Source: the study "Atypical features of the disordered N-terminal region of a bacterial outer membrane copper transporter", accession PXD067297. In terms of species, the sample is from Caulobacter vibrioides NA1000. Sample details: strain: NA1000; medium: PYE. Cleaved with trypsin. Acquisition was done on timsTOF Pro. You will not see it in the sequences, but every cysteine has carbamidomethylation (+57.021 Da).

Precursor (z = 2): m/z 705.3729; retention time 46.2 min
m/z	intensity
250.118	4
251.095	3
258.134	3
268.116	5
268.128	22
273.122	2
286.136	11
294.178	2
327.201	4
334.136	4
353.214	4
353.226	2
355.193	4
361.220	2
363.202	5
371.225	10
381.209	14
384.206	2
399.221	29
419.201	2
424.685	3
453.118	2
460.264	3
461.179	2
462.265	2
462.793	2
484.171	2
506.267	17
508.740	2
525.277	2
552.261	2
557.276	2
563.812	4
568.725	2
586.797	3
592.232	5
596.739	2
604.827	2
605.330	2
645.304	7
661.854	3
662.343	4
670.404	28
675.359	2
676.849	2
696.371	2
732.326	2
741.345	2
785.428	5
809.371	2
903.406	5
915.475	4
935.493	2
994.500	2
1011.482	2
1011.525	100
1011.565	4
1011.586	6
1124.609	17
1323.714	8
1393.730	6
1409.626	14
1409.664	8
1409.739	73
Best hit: SPTLPEDPLVWR [possible, 50%]; alternatively SPTLPEDPIVWR [possible, 50%]
Explained peaks, taking the likeliest candidate:
b3-H2O	268.128
b3	286.136
a4	371.225
b4-H2O	381.209
y6-H2O²⁺	384.206
b4	399.221
y3	460.264
y8²⁺	506.267
y10-NH3²⁺	604.827
y10-NH3²⁺ 13C	605.330
y11²⁺	661.854
y5	670.404
parent-H2O²⁺	696.371
y6	785.428
y8-NH3	994.500
y8	1011.525
y9	1124.609
parent	1409.739